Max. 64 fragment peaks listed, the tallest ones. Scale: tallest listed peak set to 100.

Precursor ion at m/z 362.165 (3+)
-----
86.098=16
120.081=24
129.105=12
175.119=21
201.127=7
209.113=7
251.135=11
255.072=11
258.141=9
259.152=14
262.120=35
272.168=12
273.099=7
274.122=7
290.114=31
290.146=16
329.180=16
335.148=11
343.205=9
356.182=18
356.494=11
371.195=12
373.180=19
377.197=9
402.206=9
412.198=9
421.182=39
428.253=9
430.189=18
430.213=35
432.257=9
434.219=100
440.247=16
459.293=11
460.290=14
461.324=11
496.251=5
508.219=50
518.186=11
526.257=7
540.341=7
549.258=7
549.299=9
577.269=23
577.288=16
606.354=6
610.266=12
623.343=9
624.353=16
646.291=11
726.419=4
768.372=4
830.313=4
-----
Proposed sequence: RSEGFSMDR
Confidence in the match: 99%
Formula: C43H69N15O16S
Calculated mass: 1083.4767 Da
Intensity explained: 31%
Backbone bonds with an ion: 6 of 8
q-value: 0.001
Protein's organism: Homo sapiens
Observed mass: 1083.473 Da
Residues whose order the peaks leave open: R1-E3
Ions assigned: Imm-F at 120.081, y1 at 175.119, y2 at 290.146, precursor-NH3(3+) at 356.494, b3 at 373.180, b4-H2O at 412.198, y3 at 421.182, b4 at 430.213, y4 at 508.219, b5 at 577.269, b6-H2O at 646.291

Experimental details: The sample originates from Homo sapiens. One-shot shotgun proteome profiling of a human induced pluripotent stem cell line without prefractionation, using a long monolithic silica C18 capillary column and a long gradient. Measurements were made in triplicate to build a customised protein database. Recorded for this sample: strain: 201B7 induced pluripotent stem cell line (passage 32); material: cell lysate tryptic digest. The proteins had been digested by trypsin. Note that the instrument was TripleTOF 5600.